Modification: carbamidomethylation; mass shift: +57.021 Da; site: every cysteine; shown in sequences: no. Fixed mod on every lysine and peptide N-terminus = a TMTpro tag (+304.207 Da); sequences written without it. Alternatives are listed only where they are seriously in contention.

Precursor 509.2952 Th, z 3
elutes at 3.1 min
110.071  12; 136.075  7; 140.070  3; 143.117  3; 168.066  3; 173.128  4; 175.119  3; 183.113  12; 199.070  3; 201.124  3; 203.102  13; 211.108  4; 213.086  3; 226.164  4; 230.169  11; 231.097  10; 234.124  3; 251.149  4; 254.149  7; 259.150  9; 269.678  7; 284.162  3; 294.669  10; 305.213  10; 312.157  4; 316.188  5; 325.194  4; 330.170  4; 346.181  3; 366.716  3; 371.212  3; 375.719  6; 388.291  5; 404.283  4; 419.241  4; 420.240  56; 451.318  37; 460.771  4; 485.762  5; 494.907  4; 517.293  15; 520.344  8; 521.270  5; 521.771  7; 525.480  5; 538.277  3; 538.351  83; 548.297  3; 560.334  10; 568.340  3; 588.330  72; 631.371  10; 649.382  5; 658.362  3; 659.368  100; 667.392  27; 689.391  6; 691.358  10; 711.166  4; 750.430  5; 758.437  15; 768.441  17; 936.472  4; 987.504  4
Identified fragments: 451.318 is y1 +K; 226.164 is y1^2; 538.351 is y2 +S; 269.678 is y2^2; 667.392 is y3 +E; 768.441 is y4 +T; 420.240 is b1 +D; 517.293 is b2 +P; 588.330 is b3 +A; 659.368 is b4 +A; 758.437 is b5 +V; 520.344 is y2-18; 649.382 is y3-18; 325.194 is y3-18^2; 750.430 is y4-18; 375.719 is y4-18^2; 460.771 is y6-18^2; 560.334 is a3; 631.371 is a4; 173.128 is internal-VT-28; 183.113 is internal-VT-18; 201.124 is internal-VT; 203.102 is internal-TE-28; 213.086 is internal-TE-18; 231.097 is internal-TE; 305.213 is whole tag
Best hit: DPAAVTESK (confident, 99%)
PTMs: only the fixed ones; Formula: C54[13C]14H114N12[15N]4O22; Calculated monoisotopic mass: 1524.8645 Da; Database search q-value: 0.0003; Source protein: Signal peptide peptidase (HM13, Q8TCT9); Residues: 353-361; Organism: Homo sapiens; Observed mass: 1524.864 Da; Order taken from the database: none

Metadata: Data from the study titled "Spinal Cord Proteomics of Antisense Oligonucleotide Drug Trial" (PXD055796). The analysed material came from Homo sapiens. Recorded for this sample: run type: fraction series; material: spinal cord tissue; extract: high-pH reversed-phase peptide fraction; fraction: 62. Digestion protease: trypsin. Instrument and fragmentation method: Orbitrap Astral, HCD.